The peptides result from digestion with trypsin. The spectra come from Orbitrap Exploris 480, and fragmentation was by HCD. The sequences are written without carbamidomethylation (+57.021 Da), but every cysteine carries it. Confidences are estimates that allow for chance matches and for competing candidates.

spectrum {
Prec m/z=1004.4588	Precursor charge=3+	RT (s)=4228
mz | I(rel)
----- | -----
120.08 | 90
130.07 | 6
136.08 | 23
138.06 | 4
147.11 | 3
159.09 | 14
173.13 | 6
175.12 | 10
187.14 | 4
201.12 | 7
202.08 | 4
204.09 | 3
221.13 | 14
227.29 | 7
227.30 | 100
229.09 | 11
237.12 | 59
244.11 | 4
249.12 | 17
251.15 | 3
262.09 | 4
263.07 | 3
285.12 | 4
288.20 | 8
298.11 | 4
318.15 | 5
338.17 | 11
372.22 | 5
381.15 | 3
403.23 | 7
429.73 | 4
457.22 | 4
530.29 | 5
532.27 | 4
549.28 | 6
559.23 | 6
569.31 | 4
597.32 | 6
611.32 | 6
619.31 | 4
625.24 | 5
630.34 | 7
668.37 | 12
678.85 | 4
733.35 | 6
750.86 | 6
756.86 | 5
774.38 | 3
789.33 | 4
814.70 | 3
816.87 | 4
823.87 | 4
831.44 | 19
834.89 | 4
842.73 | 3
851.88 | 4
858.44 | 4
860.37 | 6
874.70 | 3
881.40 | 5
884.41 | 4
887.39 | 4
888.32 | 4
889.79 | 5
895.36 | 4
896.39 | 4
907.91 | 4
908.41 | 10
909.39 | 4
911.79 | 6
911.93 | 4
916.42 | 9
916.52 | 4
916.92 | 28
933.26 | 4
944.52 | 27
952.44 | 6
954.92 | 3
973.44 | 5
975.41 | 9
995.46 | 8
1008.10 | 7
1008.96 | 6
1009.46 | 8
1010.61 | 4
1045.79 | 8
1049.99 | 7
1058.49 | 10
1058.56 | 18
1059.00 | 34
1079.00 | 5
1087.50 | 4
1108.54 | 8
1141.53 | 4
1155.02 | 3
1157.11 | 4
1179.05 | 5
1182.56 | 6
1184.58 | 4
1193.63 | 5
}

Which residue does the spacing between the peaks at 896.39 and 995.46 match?
The interval measures 99.07 and matches valine (V), residue mass 99.07.

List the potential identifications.
ISPDRVYINYYDM[Oxidation]NAANVGWNNSTFA 0.99

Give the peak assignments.
237.12 (y2), 338.17 (y3), 896.39 (y8), 995.46 (y9), 201.12 (b2), 569.31 (b5), 668.37 (b6), 831.44 (b7), 944.52 (b8), 1058.56 (b9), 611.32 (b10++), 823.87 (b13++), 916.42 (b15++), 1008.96 (b17++), 1058.49 (b18++), 907.91 (b15-NH3++), 1049.99 (b18-NH3++), 173.13 (a2), 916.52 (a8), 457.22 (int NVGW), 120.08 (immonium F), 136.08 (immonium Y), 159.09 (immonium W), 1009.46 (b17++ M+1)

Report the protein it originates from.
Macrophage migration inhibitory factor (MIF, P14174), residues 90 to 115.

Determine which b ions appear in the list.
b2, b5, b6, b7, b8, b9, b10, b13, b15, b17 and b18.

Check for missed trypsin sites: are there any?
1; cleavage was missed after R5.

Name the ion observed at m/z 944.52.
m/z 944.52 is identified as b8, representing the first 8 residues (ISPDRVYI), charge 1+.